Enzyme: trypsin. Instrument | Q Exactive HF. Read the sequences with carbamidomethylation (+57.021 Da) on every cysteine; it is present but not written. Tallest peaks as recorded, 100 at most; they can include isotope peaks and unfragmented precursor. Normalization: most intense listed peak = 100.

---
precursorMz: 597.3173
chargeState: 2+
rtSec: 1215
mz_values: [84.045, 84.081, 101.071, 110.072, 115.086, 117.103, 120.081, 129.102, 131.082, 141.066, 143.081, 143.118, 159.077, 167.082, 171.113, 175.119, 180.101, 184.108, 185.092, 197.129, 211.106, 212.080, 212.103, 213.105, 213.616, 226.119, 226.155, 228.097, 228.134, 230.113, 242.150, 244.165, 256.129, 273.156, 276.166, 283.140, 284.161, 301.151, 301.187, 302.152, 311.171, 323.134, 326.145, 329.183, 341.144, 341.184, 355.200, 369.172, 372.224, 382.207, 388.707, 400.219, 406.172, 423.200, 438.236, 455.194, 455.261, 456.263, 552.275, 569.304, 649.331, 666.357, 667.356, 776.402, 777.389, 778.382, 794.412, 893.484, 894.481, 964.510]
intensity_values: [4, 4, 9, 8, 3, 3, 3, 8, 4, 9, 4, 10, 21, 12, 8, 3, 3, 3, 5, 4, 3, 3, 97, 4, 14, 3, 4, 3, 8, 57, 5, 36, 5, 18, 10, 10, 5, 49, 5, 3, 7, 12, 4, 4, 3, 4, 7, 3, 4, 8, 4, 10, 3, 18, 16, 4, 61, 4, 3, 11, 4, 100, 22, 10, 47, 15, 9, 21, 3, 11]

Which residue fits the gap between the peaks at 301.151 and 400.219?
The residue matching the gap of 99.068 is valine (V), residue mass 99.068.

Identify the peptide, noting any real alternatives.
{"ASAAVQPNPNPK": "high, 99%"}

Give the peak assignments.
244.165 [y2 +PK], 455.261 [y4 +PN], 569.304 [y5 +N], 666.357 [y6 +P], 794.412 [y7 +Q], 893.484 [y8 +V], 159.077 [b2 +AS], 230.113 [b3 +A], 301.151 [b4 +A], 400.219 [b5 +V], 129.102 [y1-H2O], 226.155 [y2-H2O], 341.184 [y3-NH3], 438.236 [y4-NH3], 552.275 [y5-NH3], 649.331 [y6-NH3], 777.389 [y7-NH3], 141.066 [b2-H2O], 212.103 [b3-H2O], 283.140 [b4-H2O], 382.207 [b5-H2O], 131.082 [a2], 273.156 [a4], 372.224 [a5], 115.086 [int. AA-CO], 143.081 [int. AA], 143.118 [int. AV-CO], 171.113 [int. AV], 226.119 [int. QP], 228.134 [int. VQ], 242.150 [int. AAV], 326.145 [int. NPN], 329.183 [int. SAAV], 423.200 [int. PNPN], 84.045 [imm. Q-NH3], 84.081 [imm. K-NH3], 101.071 [imm. Q], 213.105 [b3-H2O 13C], 302.152 [b4 13C], 456.263 [y4 13C], 667.356 [y6 13C], 894.481 [y8 13C]

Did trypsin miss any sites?
The peptide contains none.

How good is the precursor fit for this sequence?
By calculation the m/z is 597.3173, which means an error of 0.0 ppm.

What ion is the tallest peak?
That's y6 at m/z 666.357, in other words the last 6 residues (PNPNPK), charge 1+.

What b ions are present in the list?
b2, b3, b4 and b5.